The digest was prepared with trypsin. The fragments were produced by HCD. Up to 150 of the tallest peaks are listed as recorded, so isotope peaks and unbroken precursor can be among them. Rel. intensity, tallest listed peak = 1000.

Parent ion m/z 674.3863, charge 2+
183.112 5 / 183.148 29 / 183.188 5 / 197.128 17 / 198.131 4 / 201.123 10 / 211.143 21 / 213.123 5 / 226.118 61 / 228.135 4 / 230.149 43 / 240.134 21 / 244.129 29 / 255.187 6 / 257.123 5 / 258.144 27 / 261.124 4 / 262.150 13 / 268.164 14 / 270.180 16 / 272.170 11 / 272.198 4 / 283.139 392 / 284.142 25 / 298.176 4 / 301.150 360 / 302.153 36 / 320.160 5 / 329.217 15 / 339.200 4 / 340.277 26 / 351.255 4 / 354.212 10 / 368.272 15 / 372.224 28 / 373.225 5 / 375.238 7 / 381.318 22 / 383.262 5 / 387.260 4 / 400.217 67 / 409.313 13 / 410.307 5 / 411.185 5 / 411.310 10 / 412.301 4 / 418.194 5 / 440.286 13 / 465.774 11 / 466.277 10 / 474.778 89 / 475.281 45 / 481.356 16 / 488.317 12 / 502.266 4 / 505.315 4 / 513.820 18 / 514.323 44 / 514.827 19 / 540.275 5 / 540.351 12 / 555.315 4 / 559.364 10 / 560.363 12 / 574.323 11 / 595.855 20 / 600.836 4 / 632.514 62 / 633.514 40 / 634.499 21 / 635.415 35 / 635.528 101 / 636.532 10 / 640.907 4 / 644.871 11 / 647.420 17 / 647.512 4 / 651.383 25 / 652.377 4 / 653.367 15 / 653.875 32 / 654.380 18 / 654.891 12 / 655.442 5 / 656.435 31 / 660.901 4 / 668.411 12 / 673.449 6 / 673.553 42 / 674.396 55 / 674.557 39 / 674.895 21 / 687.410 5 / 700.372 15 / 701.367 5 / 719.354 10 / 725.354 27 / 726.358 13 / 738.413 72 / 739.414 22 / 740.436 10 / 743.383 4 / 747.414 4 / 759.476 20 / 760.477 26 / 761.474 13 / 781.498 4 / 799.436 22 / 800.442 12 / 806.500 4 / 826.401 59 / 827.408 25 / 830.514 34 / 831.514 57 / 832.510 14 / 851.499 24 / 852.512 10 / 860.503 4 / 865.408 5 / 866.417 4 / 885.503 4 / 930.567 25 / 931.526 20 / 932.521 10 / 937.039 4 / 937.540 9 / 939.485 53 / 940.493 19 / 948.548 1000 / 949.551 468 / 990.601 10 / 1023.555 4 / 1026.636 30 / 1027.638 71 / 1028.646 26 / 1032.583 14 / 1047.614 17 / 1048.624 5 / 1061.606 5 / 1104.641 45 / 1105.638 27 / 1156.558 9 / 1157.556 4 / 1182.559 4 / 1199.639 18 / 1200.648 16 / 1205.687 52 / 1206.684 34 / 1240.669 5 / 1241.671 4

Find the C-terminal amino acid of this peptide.
R, that is, arginine.

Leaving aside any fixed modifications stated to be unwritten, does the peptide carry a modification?
Yes, record carbamylation on the N-terminus.

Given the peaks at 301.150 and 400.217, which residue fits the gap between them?
The step is 99.067; valine (V) has residue mass 99.068 and matches it.

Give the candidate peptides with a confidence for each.
1. [+43.0058]-VTGVPLSYLLSR (99%)

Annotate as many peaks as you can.
LS-H2O internal 183.112
PL-CO internal 183.148
VP internal 197.128
VP internal 13C 198.131
LS internal 201.123
PL internal 211.143
b2-H2O 226.118
TGV-H2O internal 240.134
b2 244.129
TGV internal 258.144
y2 262.150
b3-H2O 283.139
b3-H2O 13C 284.142
PLS internal 298.176
b3 301.150
b3 13C 302.153
a4 372.224
a4 13C 373.225
y3 375.238
b4 400.217
y8-H2O++ 465.774
y8-H2O++ 13C 466.277
y8++ 474.778
y8++ 13C 475.281
y4 488.317
PLSYL internal 574.323
y5 651.383
PLSYLL internal 687.410
y6 738.413
y6 13C 739.414
y7 851.499
y8-NH3 931.526
y8-NH3 13C 932.521
y8 948.548
y8 13C 949.551
y9 1047.614
y9 13C 1048.624
y10 1104.641
y10 13C 1105.638
y11 1205.687
y11 13C 1206.684

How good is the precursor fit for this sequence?
From the calculated m/z, 674.3852, an error of +1.7 ppm follows.

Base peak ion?
The identity of the m/z 948.548 peak is y8: the last 8 residues (PLSYLLSR), charge 1+.

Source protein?
DNA polymerase delta catalytic subunit (POLD1, P28340), residues 538 to 549.

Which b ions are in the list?
b2, b3 and b4.